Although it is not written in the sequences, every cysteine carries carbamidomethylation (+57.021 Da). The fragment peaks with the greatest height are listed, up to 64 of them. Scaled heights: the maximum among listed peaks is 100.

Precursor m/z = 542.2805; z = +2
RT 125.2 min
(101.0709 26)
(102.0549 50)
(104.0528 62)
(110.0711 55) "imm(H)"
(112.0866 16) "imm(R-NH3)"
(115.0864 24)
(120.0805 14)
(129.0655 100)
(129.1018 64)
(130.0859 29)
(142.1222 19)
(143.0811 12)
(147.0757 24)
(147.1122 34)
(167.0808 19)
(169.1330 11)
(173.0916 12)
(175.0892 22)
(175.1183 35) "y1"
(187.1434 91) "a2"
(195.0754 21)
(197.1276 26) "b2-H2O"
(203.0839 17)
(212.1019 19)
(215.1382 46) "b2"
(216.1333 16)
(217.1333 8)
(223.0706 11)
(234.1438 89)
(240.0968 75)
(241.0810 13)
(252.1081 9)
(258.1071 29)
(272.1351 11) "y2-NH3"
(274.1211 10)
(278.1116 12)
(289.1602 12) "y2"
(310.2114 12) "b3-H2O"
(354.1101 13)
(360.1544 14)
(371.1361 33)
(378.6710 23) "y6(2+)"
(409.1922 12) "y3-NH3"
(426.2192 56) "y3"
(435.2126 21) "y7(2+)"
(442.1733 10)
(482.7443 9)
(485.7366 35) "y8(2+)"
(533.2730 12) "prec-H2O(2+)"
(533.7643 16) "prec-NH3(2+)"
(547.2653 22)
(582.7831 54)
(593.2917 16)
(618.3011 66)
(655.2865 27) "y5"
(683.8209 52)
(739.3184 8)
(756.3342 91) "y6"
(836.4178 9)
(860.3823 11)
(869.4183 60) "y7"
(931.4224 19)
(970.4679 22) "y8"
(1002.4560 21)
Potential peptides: {"ITITNDHNR": "99%"}
Formula: C44H74N16O16
Error: -0.4 ppm
Intensity explained: 36%
Cleavages seen: 7 of 8
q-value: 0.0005
Taxon: Brugia malayi
Precursor neutral mass: 1082.546 Da
Order taken from the database: N5-D6

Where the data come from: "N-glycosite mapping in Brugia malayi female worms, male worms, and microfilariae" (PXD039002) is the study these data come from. Sample species: Brugia malayi. Proteolysis was carried out with trypsin. Tandem mass spectra were obtained on Q Exactive.